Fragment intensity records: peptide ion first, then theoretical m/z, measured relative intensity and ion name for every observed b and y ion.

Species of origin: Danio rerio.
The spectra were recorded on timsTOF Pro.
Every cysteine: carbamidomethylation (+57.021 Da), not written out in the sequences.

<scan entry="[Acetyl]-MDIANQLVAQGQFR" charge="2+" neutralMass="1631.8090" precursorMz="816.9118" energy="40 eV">
<mzs>289.085 322.187 402.169 450.246 473.206 507.267 587.249 635.326 706.363 715.308 805.432 828.392 918.516 927.460 998.498 1046.574 1160.617 1231.654 1459.765</mzs>
<intensities>54.8 15.8 36.6 6.9 16.8 75.2 11.6 59.4 44.9 100.0 21.1 48.5 38.6 11.6 6.3 32.0 32.3 20.8 3.0</intensities>
<ion>"b2" "y2" "b3" "y3" "b4" "y4" "b5" "y5" "y6" "b6" "y7" "b7" "y8" "b8" "b9" "y9" "y10" "y11" "y13"</ion>
</scan>

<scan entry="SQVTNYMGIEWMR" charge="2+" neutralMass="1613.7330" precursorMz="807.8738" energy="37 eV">
<mzs>306.159 315.166 416.214 492.239 530.257 621.281 693.320 734.365 791.387 824.361 922.427 1085.491 1123.509 1199.534 1300.581 1399.650</mzs>
<intensities>37.3 37.3 18.6 66.1 100.0 83.1 59.3 35.6 93.2 86.4 20.3 16.9 37.3 15.3 71.2 15.3</intensities>
<ion>"y2" "b3" "b4" "y3" "b5" "y4" "b6" "y5" "y6" "b7" "y7" "y8" "b10" "y9" "y10" "y11"</ion>
</scan>

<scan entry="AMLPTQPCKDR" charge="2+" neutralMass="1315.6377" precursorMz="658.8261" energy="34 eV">
<mzs>203.085 578.271 642.328 675.324 803.383 904.431 1001.483 1142.533</mzs>
<intensities>43.2 29.7 31.1 100.0 74.3 32.4 68.9 14.9</intensities>
<ion>"b2" "y4" "b6" "y5" "y6" "y7" "y8" "b10"</ion>
</scan>

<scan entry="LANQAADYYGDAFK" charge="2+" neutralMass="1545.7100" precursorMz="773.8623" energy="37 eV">
<mzs>294.181 299.171 365.218 427.230 480.245 498.267 537.267 684.331 700.330 847.394 863.393 978.420 1049.457 1120.495</mzs>
<intensities>28.4 59.3 83.9 87.6 29.6 97.5 50.6 59.3 24.7 37.0 100.0 27.1 11.1 33.3</intensities>
<ion>"y2" "b3" "y3" "b4" "y4" "b5" "y5" "b7" "y6" "b8" "y7" "y8" "y9" "y10"</ion>
</scan>

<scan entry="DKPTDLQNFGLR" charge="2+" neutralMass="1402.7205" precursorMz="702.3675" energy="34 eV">
<mzs>341.182 345.224 442.230 557.257 606.336 670.341 734.394 798.399 847.478 962.505 1059.510 1063.553 1160.606</mzs>
<intensities>87.3 76.6 100.0 46.8 83.0 87.3 87.3 72.4 44.7 23.4 70.2 83.0 95.8</intensities>
<ion>"b3" "y3" "b4" "b5" "y5" "b6" "y6" "b7" "y7" "y8" "b9" "y9" "y10"</ion>
</scan>

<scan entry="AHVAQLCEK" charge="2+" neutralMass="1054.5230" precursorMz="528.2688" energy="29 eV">
<mzs>209.103 276.155 308.172 379.209 436.186 507.267 549.270 620.352 677.329 748.366 780.382 847.434 909.425 984.493</mzs>
<intensities>25.1 12.2 75.4 26.2 100.0 27.0 58.0 20.2 36.3 73.6 7.3 53.4 3.4 10.9</intensities>
<ion>"b2" "y2" "b3" "b4" "y3" "b5" "y4" "b6" "y5" "y6" "b7" "y7" "b8" "y8"</ion>
</scan>

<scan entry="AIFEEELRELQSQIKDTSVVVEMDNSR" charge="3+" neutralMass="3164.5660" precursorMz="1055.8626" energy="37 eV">
<mzs>376.194 491.221 559.280 622.261 679.851 719.325 740.359 751.304 787.396 843.938 850.372 904.446 949.441 965.499 988.510 1016.023 1059.539 1109.073 1358.695</mzs>
<intensities>94.2 29.0 60.9 100.0 13.0 26.1 46.4 13.0 55.1 37.7 14.5 39.1 34.8 30.4 53.6 73.9 14.5 55.1 14.5</intensities>
<ion>"y3" "y4" "b9^2" "y5" "b11^2" "b6" "y13^2" "y6" "b13^2" "b14^2" "y7" "y16^2" "y8" "b16^2" "b8" "b17^2" "b18^2" "b19^2" "b11"</ion>
</scan>

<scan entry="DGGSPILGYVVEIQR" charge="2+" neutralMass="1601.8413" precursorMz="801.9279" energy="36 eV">
<mzs>230.077 303.178 317.109 414.162 416.262 527.246 545.304 640.330 644.373 697.352 743.441 860.415 906.504 959.483 963.526 1058.552 1076.610 1187.594 1189.694 1286.747 1300.678</mzs>
<intensities>14.1 32.7 17.3 32.4 16.0 45.8 26.9 50.3 100.0 37.8 56.1 21.5 17.6 11.9 88.1 2.9 14.7 9.0 11.2 7.4 6.4</intensities>
<ion>"b3" "y2" "b4" "b5" "y3" "b6" "y4" "b7" "y5" "b8" "y6" "b9" "y7" "b10" "y8" "b11" "y9" "b12" "y10" "y11" "b13"</ion>
</scan>